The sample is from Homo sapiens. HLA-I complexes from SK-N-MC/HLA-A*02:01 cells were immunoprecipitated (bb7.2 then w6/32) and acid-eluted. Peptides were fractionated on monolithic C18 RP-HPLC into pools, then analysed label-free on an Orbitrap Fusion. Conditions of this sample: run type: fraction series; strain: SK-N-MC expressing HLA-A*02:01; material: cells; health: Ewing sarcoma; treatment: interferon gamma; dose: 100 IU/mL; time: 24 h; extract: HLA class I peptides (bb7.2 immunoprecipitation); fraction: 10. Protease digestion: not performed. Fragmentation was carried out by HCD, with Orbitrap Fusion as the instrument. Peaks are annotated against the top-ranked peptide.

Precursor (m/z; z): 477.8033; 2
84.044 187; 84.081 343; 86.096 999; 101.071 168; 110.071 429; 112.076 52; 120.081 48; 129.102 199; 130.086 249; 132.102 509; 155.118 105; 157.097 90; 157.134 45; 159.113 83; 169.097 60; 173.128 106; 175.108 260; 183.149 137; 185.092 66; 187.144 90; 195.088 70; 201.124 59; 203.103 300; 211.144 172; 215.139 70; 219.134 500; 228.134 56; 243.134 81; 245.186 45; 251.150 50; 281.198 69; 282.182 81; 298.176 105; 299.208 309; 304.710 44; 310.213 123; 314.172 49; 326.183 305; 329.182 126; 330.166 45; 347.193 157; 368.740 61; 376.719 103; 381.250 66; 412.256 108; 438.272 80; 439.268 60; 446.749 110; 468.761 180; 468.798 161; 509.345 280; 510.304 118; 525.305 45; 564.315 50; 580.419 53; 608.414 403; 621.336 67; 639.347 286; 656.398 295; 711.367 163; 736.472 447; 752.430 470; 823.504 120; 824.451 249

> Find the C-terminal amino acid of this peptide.
Leucine or isoleucine (L/I).

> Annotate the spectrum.
  132.102 y1+ +L
  219.134 y2+ +S
  347.193 y3+ +Q
  656.398 y6+ +PLV
  299.208 b3+ +KVA
  509.345 b5+ +PL
  608.414 b6+ +V
  304.710 b6++
  736.472 b7+ +Q
  368.740 b7++
  823.504 b8+ +S
  412.256 b8++
  201.124 y2-H2O+
  329.182 y3-H2O+
  330.166 y3-NH3+
  211.144 b2-NH3+
  281.198 b3-H2O+
  282.182 b3-NH3+
  580.419 a6+
  468.798 precursor-H2O++
  169.097 AP internal
  228.134 VQ internal
  310.213 PLV internal
  381.250 VAPL internal
  438.272 PLVQ internal
  525.305 PLVQS internal
  84.044 imm. Q-NH3
  84.081 imm. K-NH3
  86.096 imm. L/I
  101.071 imm. Q

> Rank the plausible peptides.
KVAPLVQSL (near certain, 99%)
Probably co-isolated: TTIEAIHGL [z=2] - b2+ 203.103, y3+ 326.183, y4+ 439.268, y5+ 510.304, y6+ 639.347, y7+ 752.430